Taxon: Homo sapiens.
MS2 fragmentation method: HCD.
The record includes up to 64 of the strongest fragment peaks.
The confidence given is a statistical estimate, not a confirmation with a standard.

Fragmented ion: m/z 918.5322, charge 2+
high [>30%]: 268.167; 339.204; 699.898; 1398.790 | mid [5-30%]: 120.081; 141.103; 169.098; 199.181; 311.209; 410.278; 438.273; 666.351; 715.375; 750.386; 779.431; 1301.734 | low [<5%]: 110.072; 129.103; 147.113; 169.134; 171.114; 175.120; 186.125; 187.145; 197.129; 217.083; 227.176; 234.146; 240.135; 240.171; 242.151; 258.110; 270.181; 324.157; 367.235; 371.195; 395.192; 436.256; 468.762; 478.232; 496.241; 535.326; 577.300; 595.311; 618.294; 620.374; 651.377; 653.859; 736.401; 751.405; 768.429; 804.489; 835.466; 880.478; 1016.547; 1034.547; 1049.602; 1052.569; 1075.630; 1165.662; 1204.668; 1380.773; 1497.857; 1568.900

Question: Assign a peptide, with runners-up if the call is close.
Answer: PAVAVPPEATVAITTALSK [0.99]

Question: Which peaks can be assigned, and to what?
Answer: b4 = 339.20, y14 = 1398.79, y14²⁺ = 699.90, b3 = 268.17, b5 = 438.27, b2 = 169.10, a5 = 410.28, a4 = 311.21, y13 = 1301.73, a2 = 141.10, y1-H2O = 129.10, internal AVA = 242.15, y8 = 804.49, y1 = 147.11, y14-H2O = 1380.77, internal PPEATV = 595.31, internal PPEA = 395.19, internal PPE = 324.16, b6 = 535.33, internal VP-CO = 169.13, y15 = 1497.86, a3 = 240.17, internal AV = 171.11, y2 = 234.15, internal PPEAT = 496.24, y13²⁺ = 651.38, y11 = 1075.63, internal VP = 197.13, internal VAVP = 367.24, internal VAV = 270.18, y16 = 1568.90

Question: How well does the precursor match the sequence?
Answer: Calculation gives m/z 918.5275, hence an error of +5.1 ppm.

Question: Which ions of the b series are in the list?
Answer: b2, b3, b4, b5 and b6.

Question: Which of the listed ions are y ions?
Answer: y1, y2, y8, y11, y13, y14, y15 and y16.